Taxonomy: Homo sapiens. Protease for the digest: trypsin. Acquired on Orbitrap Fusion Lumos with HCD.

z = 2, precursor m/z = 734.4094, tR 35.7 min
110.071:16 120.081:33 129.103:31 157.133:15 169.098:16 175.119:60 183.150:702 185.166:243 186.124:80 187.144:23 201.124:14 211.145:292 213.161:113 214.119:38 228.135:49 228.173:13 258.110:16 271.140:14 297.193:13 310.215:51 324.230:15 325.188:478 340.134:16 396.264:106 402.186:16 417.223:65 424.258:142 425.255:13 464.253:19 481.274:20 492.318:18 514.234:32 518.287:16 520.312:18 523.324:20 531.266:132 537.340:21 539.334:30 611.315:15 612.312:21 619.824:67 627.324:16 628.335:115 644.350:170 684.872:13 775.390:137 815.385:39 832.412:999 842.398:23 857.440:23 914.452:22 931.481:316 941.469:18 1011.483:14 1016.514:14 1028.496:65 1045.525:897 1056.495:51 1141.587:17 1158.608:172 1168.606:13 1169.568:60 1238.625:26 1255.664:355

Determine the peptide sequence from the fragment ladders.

Charge 2+ and m/z 734.4094 put the neutral mass of the precursor at 1466.804 Da.

y ladder as read from the C-terminus, with water plus a proton (19.018) as the base:
y1 175.119: +156.101 = R
y 417.223: +242.104 = a gap, perhaps N + Q
y 531.266: +114.043 = N
y 644.350: +113.084 = L/I
y 775.390: +131.040 = M
y 832.412: +57.022 = G
y 931.481: +99.069 = V
y 1045.525: +114.044 = N
y 1158.608: +113.083 = L/I
y 1255.664: +97.056 = P
What remains between the final y ion and the whole peptide (MH+)? 212.15 = a gap, perhaps L/I + V

b fragments, read from the N-terminus, starting with one proton (1.007):
b2 213.161: +212.154 = a gap, perhaps L/I + V
b3 310.215: +97.054 = P
b5 537.340: +227.125 = a gap, perhaps A + R, or L/I + N, or Q + V

Together the steps give [212.154]PLNVGMLN[242.104]R, with each open stretch written as its mass. Leu and Ile weigh the same, so both are written L.

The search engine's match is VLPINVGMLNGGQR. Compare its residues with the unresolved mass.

- VL: calculated 212.152, observed 212.154
- GGQ: calculated 242.102, observed 242.104
Whole peptide: calculated 1466.803 Da, measured 1466.804.

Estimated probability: 99%
Fragment annotation: {"y1": 175.119, "internal-LP-CO": 183.150, "a2": 185.166, "internal-NV-CO": 186.124, "internal-LP": 211.145, "b2": 213.161, "internal-NV": 214.119, "internal-IN": 228.135, "internal-NVG": 271.140, "b3": 310.215, "internal-LPI": 324.230, "internal-PIN": 325.188, "y4": 417.223, "internal-PINV": 424.258, "y5-NH3": 514.234, "b5-NH3": 520.312, "y5": 531.266, "b5": 537.340, "y12-NH3^2+": 619.824, "y6-NH3": 627.324, "y12^2+": 628.335, "y6": 644.350, "y13^2+": 684.872, "y7": 775.390, "y8-NH3": 815.385, "y8": 832.412, "y9-NH3": 914.452, "y9": 931.481, "y10-NH3": 1028.496, "y10": 1045.525, "y11-NH3": 1141.587, "y11": 1158.608, "y12-NH3": 1238.625, "y12": 1255.664}